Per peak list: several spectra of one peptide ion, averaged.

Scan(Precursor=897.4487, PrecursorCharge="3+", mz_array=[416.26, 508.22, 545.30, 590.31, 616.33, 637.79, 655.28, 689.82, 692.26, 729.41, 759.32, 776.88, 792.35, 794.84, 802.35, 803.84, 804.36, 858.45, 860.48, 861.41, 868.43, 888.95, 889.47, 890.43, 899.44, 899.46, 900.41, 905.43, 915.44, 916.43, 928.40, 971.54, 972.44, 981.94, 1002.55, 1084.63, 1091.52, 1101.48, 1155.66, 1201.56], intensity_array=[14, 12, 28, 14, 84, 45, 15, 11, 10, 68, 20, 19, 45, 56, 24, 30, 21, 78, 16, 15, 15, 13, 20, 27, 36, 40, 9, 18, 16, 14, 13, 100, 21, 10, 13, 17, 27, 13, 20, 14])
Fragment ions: y3 = 416.26 | y4 = 545.30 | y5 = 616.33 | b5 = 655.28 | y6 = 729.41 | b6 = 802.35 | y7 = 858.45 | b7 = 915.44 | y8 = 971.54 | b8 = 972.44 | y9 = 1084.63 | y10 = 1155.66
Plausible peptides:
#1 IAFYC(cam)FLGSNTC(cam)TAIIELAELQR	99%
Modifications: carbamidomethylation on C5 and carbamidomethylation on C12
Formula: C120H188N30O36S2
Theoretical neutral mass: 2689.3244 Da
Cleavages seen: 12 of 22

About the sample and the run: The analysed material came from Zea mays. Fragmentation | CID.